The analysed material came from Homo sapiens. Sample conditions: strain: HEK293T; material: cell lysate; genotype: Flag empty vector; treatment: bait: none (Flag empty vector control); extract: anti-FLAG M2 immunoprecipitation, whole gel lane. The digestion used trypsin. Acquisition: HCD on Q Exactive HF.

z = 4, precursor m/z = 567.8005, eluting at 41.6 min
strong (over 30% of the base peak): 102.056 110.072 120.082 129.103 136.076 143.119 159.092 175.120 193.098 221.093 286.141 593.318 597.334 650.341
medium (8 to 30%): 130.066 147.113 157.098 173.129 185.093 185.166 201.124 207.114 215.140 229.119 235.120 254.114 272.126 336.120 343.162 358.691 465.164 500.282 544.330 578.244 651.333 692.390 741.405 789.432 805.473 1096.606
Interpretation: LDGYELPSSLPPH(cam)LVPPSHR 75%; another sequence or form 25%
Peaks accounted for: 136.076 imm(Y), 593.318 y5, 597.334 y10(2+), 110.072 imm(H), 175.120 y1, 193.098 internal GY-CO, 102.056 imm(E), 221.093 internal GY, 286.141 b3, 692.390 y6, 229.119 b2, 157.098 internal PS-CO, 201.124 a2, 254.114 internal PSS-H2O, 805.473 y7, 465.164 internal DGYE, 336.120 internal DGY, 789.432 y14(2+), 185.093 internal PS, 500.282 y8(2+), 578.244 b5, 1096.606 y9, 272.126 internal PSS